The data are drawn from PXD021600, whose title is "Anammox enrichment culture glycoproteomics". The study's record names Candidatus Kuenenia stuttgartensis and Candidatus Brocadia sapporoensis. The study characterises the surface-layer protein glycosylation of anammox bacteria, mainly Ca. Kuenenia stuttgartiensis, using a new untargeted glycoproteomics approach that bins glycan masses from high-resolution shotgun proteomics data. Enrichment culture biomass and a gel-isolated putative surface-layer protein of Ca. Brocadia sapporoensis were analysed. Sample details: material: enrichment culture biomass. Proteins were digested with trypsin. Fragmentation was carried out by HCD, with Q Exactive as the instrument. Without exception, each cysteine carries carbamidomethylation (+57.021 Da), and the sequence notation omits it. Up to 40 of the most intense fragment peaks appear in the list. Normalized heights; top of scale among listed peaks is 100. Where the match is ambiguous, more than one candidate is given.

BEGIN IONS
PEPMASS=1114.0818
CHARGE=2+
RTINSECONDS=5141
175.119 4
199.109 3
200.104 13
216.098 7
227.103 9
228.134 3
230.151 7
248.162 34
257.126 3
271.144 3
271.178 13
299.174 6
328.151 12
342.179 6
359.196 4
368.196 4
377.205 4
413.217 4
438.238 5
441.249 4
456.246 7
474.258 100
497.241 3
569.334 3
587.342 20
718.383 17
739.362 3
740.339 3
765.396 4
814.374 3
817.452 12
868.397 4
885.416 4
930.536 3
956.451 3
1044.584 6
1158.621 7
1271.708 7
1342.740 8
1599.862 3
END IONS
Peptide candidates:
1. AAGVNTDQQALNNIVMLPETK: 99%
Mods: none | Chemical formula: C94H159N27O33S | Monoisotopic mass: 2226.1314 Da | Precursor error: +7.9 ppm | Explained intensity: 91% | Taxon: Kuenenia stuttgartiensis | Precursor neutral mass: 2226.149 Da | Order not fixed by the main ion series: A1-G3, T6-Q9, T20-K21
Peak identities: 248.162 (y2); 377.205 (y3); 474.258 (y4); 587.342 (y5); 718.383 (y6); 817.452 (y7); 930.536 (y8); 1044.584 (y9); 1158.621 (y10); 1271.708 (y11); 1342.740 (y12); 200.104 (b3); 299.174 (b4); 413.217 (b5); 885.416 (b9); 956.451 (b10); 230.151 (y2-H2O); 359.196 (y3-H2O); 456.246 (y4-H2O); 569.334 (y5-H2O); 497.241 (b6-NH3); 271.178 (a4); 199.109 (internal-PE-CO); 216.098 (internal-NT); 227.103 (internal-PE); 228.134 (internal-LN); 257.126 (internal-QQ); 328.151 (internal-PET); 342.179 (internal-LNN); 441.249 (internal-QQAL)